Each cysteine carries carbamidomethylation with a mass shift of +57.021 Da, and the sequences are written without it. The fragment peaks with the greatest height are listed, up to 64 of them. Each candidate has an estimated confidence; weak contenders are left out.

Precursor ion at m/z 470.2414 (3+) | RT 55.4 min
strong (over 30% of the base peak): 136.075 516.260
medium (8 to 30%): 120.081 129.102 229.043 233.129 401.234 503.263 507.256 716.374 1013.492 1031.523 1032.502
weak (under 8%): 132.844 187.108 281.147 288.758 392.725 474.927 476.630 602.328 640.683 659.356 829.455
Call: KKMDVGGLSDPYV
Match probability: 99%
PTMs: none
Calculated mass: 1407.7068 Da
Precursor error: -3.1 ppm
Intensity explained: 70%
Cleavages seen: 8 of 12
Observed mass: 1407.702 Da
Fragment annotation: 136.075 Y immonium, 516.260 b10^2, 129.102 b2^2, 1031.523 b10, 507.256 b10-H2O^2, 716.374 b7, 1013.492 b10-H2O, 503.263 b4, 281.147 y2, 659.356 b6, 829.455 b8, 602.328 b5

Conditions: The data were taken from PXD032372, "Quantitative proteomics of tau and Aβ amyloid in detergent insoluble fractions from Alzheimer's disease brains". organism=Homo sapiens. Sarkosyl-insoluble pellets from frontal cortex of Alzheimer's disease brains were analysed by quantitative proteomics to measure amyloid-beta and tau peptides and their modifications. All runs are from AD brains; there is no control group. The sample: material: frontal cortex; clinical group: Alzheimer's disease. Proteins were cut into peptides with Lys-N. Peptides were fragmented with HCD and the spectra were recorded on Orbitrap Eclipse.